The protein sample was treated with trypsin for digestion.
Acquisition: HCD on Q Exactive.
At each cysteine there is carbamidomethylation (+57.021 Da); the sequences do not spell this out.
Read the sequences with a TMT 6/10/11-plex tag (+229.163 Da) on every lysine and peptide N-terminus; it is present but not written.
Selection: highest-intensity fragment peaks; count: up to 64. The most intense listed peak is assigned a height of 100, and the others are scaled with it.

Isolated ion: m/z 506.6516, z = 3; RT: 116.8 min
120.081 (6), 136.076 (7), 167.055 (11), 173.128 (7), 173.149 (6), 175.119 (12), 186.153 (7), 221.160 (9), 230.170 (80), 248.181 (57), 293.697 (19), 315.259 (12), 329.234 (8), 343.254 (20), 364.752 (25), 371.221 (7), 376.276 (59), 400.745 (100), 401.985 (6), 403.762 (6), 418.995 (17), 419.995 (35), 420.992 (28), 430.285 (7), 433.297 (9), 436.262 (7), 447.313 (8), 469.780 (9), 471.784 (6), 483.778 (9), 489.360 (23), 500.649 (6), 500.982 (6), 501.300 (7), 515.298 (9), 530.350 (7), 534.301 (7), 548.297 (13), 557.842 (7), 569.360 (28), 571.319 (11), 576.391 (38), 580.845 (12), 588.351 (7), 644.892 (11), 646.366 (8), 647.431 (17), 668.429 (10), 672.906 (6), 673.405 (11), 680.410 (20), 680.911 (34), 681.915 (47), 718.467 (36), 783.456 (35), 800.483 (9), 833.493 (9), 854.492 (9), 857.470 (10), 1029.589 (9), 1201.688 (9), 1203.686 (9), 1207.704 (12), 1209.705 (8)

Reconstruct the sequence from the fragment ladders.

Precursor m/z = 506.6516, charge = 3+, neutral mass = 1516.933 Da.

In the y series, reading runs from the C-terminus and begins at water plus a proton (19.018):
y1 376.276: +357.258 = K(+229.16)
y2 489.360: +113.084 = L/I
y3 576.391: +87.031 = S
y4 647.431: +71.040 = A
y5 718.467: +71.036 = A
y6 833.493: +115.026 = D
Subtracting the last y ion from MH+: 684.45 = an unassigned stretch

b ladder, read from the N-terminal end, beginning with a proton (1.007):
b1 343.254: +342.247 = L/I with the terminal +229.16
b2 430.285: +87.031 = S
b? 800.483: +370.198 = an unassigned stretch
b? 1029.589: +229.106 = a gap (could be Q + T, in either order)
(MH+ - H2O) less the final b ion: 470.34 = a gap (could be K(+229.16) + L/I, in either order)

Joining the ladders at b 430.285 and y 833.493: 255.17 = a gap (could be R + V, in either order)

The steps fix LS<255.17>DAASLK, where a mass stands for residues that they leave open. Leu and Ile weigh the same, so both are written L.

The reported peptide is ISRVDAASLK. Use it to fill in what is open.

- RV: calculated 255.170, observed 255.17
Peptide mass: 1516.934 Da (calculated).

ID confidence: 99%
Fragment assignments: {"230.170": "intact tag", "293.697": "b3^2+", "315.259": "a1", "343.254": "b1", "376.276": "y1", "400.745": "b5^2+", "430.285": "b2", "436.262": "b6^2+", "471.784": "b7^2+", "489.360": "y2", "500.649": "parent-H2O^3+", "500.982": "parent-H2O^3+ 13C", "515.298": "b8^2+", "569.360": "b3-NH3", "576.391": "y3", "588.351": "y9^2+", "647.431": "y4", "668.429": "b4-NH3", "718.467": "y5", "783.456": "b5-NH3", "800.483": "b5", "833.493": "y6", "854.492": "b6-NH3", "1029.589": "b8"}